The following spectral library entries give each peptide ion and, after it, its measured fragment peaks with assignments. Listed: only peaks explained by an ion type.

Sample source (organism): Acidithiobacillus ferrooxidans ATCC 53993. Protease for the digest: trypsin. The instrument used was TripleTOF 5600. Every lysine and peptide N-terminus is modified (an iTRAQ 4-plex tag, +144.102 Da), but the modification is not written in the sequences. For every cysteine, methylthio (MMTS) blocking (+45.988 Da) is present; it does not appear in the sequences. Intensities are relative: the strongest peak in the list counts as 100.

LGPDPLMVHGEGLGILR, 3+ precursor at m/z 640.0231
(104.0538, 4) immonium M / (110.0708, 25) immonium H / (145.1098, 11) tag ion / (175.1196, 8) y1 / (195.0887, 4) int. HG /
(213.0875, 6) int. PD / (230.1989, 6) a1 / (258.1948, 9) b1 / (271.1794, 7) y2-NH3 / (315.2184, 5) b2 /
(342.1840, 6) int. PLM / (423.2207, 6) int. PDPL / (458.3033, 8) y4 / (476.2704, 8) y9^2+ / (509.2794, 4) b4-H2O /
(527.2913, 100) b4 / (624.3447, 19) b5 / (628.4105, 21) y6 / (709.4328, 12) a6 / (737.4271, 35) b6 /
(757.4476, 11) y7 / (797.4592, 5) y8-NH3 / (814.4752, 64) y8 / (840.4691, 5) a7 / (868.4645, 15) b7 /
(934.5146, 5) y9-NH3 / (951.5334, 43) y9 / (967.5287, 8) b8 / (1050.6012, 18) y10 / (1181.6454, 13) y11 /
(1294.7502, 5) y12 / (1391.7664, 5) y13
How sure: secure

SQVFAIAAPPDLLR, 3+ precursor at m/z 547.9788
(120.0798, 26) immonium F / (145.1085, 19) tag ion / (175.1169, 17) y1 / (232.1393, 15) b1 / (271.1751, 7) y2-NH3 /
(310.1382, 20) int. PPD / (332.2037, 12) a2 / (342.1924, 9) b2-H2O / (347.1911, 9) y6-NH3^2+ / (360.1964, 57) b2 /
(401.2827, 37) y3 / (423.2213, 13) int. PPDL / (431.2693, 36) a3 / (459.2630, 93) b3 / (499.2867, 7) y4-NH3 /
(516.3099, 18) y4 / (536.3064, 10) int. PPDLL / (596.3376, 8) y5-NH3 / (606.3349, 82) b4 / (613.3644, 66) y5 /
(677.3664, 100) b5 / (693.3806, 21) y6-NH3 / (710.4189, 7) y6 / (781.4515, 20) y7 / (790.4538, 16) b6 /
(852.4950, 30) y8 / (861.4871, 7) b7
How sure: secure

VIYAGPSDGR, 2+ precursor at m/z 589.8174
(145.1099, 29) tag ion / (232.1436, 50) y2 / (244.1810, 38) b1 / (492.3282, 15) a3 / (520.3336, 27) b3 /
(531.2624, 19) y5 / (642.3038, 12) y7-NH3 / (659.3115, 15) y7 / (804.3686, 12) y8-H2O / (822.3796, 100) y8 /
(935.4587, 68) y9
How sure: secure

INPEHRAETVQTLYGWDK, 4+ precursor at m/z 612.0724
(110.0735, 18) immonium H / (136.0784, 22) immonium Y / (145.1101, 36) tag ion / (291.2142, 100) y1 / (398.1973, 14) y5-NH3^2+ /
(406.2495, 38) y2 / (546.2888, 24) b8^2+ / (587.8112, 18) b9-H2O^2+ / (592.3223, 22) y3 / (598.3214, 16) b4 /
(649.3370, 76) y4 / (812.4149, 44) y5 / (1020.5404, 21) b16^2+ / (1192.6135, 17) b9 / (1263.6891, 13) a10 /
(1291.6973, 13) b10 / (1419.7330, 35) b11 / (1502.7753, 28) b12-H2O
How sure: secure